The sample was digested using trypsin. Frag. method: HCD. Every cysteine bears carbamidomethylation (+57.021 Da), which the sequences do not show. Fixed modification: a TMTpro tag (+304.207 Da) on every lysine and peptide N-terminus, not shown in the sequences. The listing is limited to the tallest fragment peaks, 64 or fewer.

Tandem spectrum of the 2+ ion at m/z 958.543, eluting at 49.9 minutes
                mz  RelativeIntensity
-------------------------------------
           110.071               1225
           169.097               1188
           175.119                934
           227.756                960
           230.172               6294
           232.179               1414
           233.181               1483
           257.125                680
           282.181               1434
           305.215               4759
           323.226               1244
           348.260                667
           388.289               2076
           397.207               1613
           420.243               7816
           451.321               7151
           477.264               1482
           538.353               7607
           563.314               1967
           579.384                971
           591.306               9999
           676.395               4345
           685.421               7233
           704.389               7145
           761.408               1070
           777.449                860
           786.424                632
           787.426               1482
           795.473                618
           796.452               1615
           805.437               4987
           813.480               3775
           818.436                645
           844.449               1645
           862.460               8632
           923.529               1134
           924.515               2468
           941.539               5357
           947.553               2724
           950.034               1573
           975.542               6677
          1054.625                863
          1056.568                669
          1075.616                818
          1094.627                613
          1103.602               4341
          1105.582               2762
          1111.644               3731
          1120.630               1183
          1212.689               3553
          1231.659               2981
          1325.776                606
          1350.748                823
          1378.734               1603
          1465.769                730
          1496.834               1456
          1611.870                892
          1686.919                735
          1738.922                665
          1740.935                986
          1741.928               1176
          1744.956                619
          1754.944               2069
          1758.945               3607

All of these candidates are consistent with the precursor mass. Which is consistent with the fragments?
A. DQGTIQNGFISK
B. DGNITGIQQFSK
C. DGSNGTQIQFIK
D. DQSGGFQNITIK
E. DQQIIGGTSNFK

DGNITGIQQFSK, candidate B. In terms of matched b and y ions, the counts are 6 for A, 21 for B, 5 for C, 4 for D and 4 for E.

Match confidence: very high
Assignments: 591.306: b(3); 862.460: b(6); 420.243: b(1); 538.353: y(2); 685.421: y(3); 451.321: y(1); 704.389: b(4); 975.542: b(7); 941.539: y(5); 805.437: b(5); 305.215: intact tag; 676.395: a(4); 1103.602: b(8); 813.480: y(4); 1111.644: y(7); 1212.689: y(8); 1231.659: b(9); 947.553: a(7); 924.515: y(5)-17; 563.314: a(3); 844.449: b(6)-18; 796.452: y(4)-17; 1378.734: b(10); 950.034: p-17(2+); 477.264: b(2); 787.426: b(5)-18; 1496.834: y(11); 923.529: y(5)-18; 1054.625: y(6); 1465.769: b(11); 257.125: int(QQ); 795.473: y(4)-18; 1094.627: y(7)-17; 1325.776: y(9)